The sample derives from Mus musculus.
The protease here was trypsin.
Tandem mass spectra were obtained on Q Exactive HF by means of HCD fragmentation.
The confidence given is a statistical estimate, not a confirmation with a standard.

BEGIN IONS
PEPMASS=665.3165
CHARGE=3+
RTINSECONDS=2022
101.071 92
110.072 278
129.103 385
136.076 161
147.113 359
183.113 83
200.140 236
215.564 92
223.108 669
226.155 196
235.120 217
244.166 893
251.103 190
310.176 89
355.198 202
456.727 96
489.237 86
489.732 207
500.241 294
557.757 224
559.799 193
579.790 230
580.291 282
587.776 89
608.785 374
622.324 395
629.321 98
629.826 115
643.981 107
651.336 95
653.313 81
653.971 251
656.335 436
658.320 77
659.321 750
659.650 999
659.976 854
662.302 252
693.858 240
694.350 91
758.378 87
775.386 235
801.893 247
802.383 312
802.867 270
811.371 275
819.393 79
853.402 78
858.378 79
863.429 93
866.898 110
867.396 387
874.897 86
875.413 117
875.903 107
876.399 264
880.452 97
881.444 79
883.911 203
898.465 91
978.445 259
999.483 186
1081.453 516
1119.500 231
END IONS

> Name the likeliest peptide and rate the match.
QVEVRMHDSHLSSDEPK (confident, 99%)

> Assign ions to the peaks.
- a1+, 101.071
- Imm-H, 110.072
- y1-H2O+, 129.103
- y1+, 147.113
- a2+, 200.140
- y2-H2O+, 226.155
- y2+, 244.166
- y3-H2O+, 355.198
- y8++, 456.727
- b8-H2O++, 489.237
- b8-NH3++, 489.732
- y9++, 500.241
- y10++, 557.757
- b11-NH3++, 658.320
- parent-H2O+++, 659.321
- parent-NH3+++, 659.650
- y6+, 662.302
- y7+, 775.386
- b14-NH3++, 802.867
- b14++, 811.371
- y14++, 819.393
- b7-NH3+, 863.429
- b15-H2O++, 866.898
- b15-NH3++, 867.396
- y15-H2O++, 874.897
- b15++, 875.903
- b7+, 880.452
- y15++, 883.911
- b8-NH3+, 978.445
- y9+, 999.483

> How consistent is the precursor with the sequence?
Calculated m/z: 665.3181; error: -2.3 ppm.

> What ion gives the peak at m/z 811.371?
The peak at m/z 811.371 is the ion b14++, which here means the first 14 residues (QVEVRMHDSHLSSD), charge 2+.

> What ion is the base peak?
Ion: parent-NH3+++. m/z: 659.650. Corresponds to the whole peptide after loss of ammonia.